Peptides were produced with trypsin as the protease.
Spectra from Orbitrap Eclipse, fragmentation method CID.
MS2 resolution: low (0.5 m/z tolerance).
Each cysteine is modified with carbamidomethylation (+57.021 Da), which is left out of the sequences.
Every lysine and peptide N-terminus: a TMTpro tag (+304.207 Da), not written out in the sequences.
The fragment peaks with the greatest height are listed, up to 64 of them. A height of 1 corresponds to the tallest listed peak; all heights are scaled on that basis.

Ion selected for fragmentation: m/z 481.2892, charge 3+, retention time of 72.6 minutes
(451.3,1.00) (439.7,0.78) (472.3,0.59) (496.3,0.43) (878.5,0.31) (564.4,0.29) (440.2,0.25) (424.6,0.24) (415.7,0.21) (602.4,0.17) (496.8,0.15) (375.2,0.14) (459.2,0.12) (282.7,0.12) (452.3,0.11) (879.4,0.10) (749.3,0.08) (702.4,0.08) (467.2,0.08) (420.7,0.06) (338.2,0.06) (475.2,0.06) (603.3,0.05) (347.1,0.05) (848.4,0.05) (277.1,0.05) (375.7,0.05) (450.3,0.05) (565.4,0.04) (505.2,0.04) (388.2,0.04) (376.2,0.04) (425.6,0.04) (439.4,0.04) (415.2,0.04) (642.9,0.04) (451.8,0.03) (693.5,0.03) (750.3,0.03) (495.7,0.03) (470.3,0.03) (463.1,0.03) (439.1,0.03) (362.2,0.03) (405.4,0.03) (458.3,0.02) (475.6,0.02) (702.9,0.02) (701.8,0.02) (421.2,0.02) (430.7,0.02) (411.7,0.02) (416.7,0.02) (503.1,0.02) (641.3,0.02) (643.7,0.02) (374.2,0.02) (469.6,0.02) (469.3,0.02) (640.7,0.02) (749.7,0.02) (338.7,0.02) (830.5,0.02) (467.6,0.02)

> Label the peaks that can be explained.
451.3 -> y1 +K | 564.4 -> y2 +L | 282.7 -> y2++ | 693.5 -> y3 +E | 420.7 -> y4++ +F | 602.4 -> b3 +APE | 749.3 -> b4 +F | 375.2 -> b4++ | 878.5 -> b5 +E | 439.7 -> b5++ | 496.3 -> b6++ +L | 565.4 -> y2 13C | 603.3 -> b3 13C | 879.4 -> b5 13C

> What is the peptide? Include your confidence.
APEFELK
How sure: high
Other contenders: none close